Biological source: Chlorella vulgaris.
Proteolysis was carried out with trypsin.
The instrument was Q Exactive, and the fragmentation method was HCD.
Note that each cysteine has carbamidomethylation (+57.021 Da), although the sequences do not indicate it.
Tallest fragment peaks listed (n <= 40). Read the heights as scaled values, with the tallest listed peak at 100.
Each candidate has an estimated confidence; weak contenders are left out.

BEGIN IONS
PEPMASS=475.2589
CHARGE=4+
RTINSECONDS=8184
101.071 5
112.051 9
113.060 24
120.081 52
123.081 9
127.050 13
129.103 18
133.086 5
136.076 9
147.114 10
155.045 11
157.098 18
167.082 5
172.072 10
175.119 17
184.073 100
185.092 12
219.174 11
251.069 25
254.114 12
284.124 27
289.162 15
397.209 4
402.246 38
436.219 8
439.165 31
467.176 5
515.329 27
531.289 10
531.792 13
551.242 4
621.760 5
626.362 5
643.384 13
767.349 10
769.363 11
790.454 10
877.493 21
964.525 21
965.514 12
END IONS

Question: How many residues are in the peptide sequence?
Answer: The peptide has 18 residues.

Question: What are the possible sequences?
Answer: GNPADLLGVPSSFQILNR, very strong, 99%

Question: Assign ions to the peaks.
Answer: 101.071 = imm Q; 120.081 = imm F; 155.045 = b2-NH3; 172.072 = b2; 175.119 = y1; 284.124 = int PAD; 289.162 = y2; 397.209 = int PADL; 402.246 = y3; 515.329 = y4; 531.289 = y9++; 531.792 = y9++ isotope; 551.242 = b6-NH3; 626.362 = y5-NH3; 643.384 = y5; 790.454 = y6; 877.493 = y7; 964.525 = y8

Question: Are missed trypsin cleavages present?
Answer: Zero.